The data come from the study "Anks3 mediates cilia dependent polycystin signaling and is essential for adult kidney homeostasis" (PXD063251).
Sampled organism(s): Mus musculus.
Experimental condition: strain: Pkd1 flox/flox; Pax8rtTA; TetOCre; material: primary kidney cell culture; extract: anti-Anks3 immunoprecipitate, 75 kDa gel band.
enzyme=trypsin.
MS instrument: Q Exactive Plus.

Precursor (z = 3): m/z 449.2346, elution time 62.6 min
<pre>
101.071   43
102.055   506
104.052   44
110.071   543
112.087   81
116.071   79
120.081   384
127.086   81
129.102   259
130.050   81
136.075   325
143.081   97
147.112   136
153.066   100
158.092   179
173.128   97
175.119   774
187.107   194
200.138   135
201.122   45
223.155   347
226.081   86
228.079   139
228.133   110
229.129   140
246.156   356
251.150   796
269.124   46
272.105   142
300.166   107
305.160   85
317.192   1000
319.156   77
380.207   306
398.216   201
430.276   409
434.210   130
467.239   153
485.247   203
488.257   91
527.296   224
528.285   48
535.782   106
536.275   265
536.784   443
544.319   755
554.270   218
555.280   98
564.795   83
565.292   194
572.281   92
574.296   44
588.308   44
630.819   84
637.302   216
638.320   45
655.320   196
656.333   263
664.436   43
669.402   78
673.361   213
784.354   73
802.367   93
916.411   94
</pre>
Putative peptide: HLFSSTENLAAR
Assignment confidence: almost certain
Mods: none
Theoretical neutral mass: 1344.6786 Da
Mass error: +2.5 ppm
Matched intensity: 69%
Backbone bonds with an ion: 10 of 11
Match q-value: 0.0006
Source protein: Rab11 family-interacting protein 1 (Rab11fip1, Q9D620)
Position in protein: 354-365
Protein's organism: Mus musculus
Fragment annotation:
<pre>
101.071   43 "unassigned"
102.055   506 "imm(E)"
104.052   44 "unassigned"
110.071   543 "imm(H)"
112.087   81 "imm(R-17)"
116.071   79 "unassigned"
120.081   384 "imm(F)"
127.086   81 "unassigned"
129.102   259 "unassigned"
130.050   81 "unassigned"
136.075   325 "unassigned"
143.081   97 "internal AA"
147.112   136 "unassigned"
153.066   100 "unassigned"
158.092   179 "y1-17"
173.128   97 "unassigned"
175.119   774 "y1"
187.107   194 "unassigned"
200.138   135 "internal NL-28"
201.122   45 "unassigned"
223.155   347 "a2"
226.081   86 "unassigned"
228.079   139 "unassigned"
228.133   110 "internal NL"
229.129   140 "y2-17"
246.156   356 "y2"
251.150   796 "b2"
269.124   46 "unassigned"
272.105   142 "unassigned"
300.166   107 "y3-17"
305.160   85 "unassigned"
317.192   1000 "y3"
319.156   77 "unassigned"
380.207   306 "b3-18"
398.216   201 "b3"
430.276   409 "y4"
434.210   130 "unassigned"
467.239   153 "b4-18"
485.247   203 "b4"
488.257   91 "unassigned"
527.296   224 "y5-17"
528.285   48 "unassigned"
535.782   106 "unassigned"
536.275   265 "unassigned"
536.784   443 "unassigned"
544.319   755 "y5"
554.270   218 "b5-18"
555.280   98 "unassigned"
564.795   83 "unassigned"
565.292   194 "unassigned"
572.281   92 "b5"
574.296   44 "unassigned"
588.308   44 "unassigned"
630.819   84 "unassigned"
637.302   216 "unassigned"
638.320   45 "unassigned"
655.320   196 "b6-18"
656.333   263 "y6-17"
664.436   43 "unassigned"
669.402   78 "unassigned"
673.361   213 "y6"
784.354   73 "b7-18"
802.367   93 "b7"
916.411   94 "b8"
</pre>